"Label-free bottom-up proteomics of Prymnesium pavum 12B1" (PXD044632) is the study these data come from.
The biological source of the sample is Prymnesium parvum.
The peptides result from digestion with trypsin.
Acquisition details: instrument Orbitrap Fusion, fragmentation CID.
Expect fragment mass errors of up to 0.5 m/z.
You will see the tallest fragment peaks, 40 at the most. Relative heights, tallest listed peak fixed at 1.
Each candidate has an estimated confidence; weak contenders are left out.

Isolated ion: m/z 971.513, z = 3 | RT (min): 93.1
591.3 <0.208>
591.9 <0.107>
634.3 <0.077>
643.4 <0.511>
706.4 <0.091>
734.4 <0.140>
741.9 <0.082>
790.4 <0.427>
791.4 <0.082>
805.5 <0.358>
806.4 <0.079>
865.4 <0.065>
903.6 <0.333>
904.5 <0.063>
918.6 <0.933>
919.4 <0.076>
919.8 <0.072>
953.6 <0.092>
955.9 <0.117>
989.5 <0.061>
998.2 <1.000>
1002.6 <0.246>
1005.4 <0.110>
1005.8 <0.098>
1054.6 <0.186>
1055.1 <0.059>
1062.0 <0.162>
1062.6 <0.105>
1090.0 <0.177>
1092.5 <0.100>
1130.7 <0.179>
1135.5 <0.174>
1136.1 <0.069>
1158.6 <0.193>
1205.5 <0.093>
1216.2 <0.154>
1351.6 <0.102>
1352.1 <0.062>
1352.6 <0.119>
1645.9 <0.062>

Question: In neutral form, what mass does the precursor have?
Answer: 2911.517 Da, i.e. (m/z − 1.00728) × 3.

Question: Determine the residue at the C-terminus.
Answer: R = arginine.

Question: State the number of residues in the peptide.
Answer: 29 amino acid residues.

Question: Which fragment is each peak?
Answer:
- y12++, 634.3
- y7, 643.4
- y14++, 706.4
- b7, 734.4
- y15++, 741.9
- y8, 790.4
- y8 M+1, 791.4
- b8, 805.5
- y9, 903.6
- y9 M+1, 904.5
- b9, 918.6
- b19++, 955.9
- y20++, 998.2
- y10, 1002.6
- b20++, 1005.4
- y21++ or b11-H2O, 1054.6
- b21++, 1062.0
- y22++, 1090.0
- y11, 1130.7
- b22++, 1135.5
- y23++, 1158.6
- y24++, 1216.2
- b17, 1645.9

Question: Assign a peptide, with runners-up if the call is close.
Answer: AIALLDHAIPGTQEAGSHQVIFPGGTVGR, probability 99%

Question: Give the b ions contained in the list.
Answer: b7, b8, b9, b17, b19, b20, b21 and b22.

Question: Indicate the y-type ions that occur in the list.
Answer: y7, y8, y9, y10, y11, y12, y14, y15, y20, y22, y23 and y24.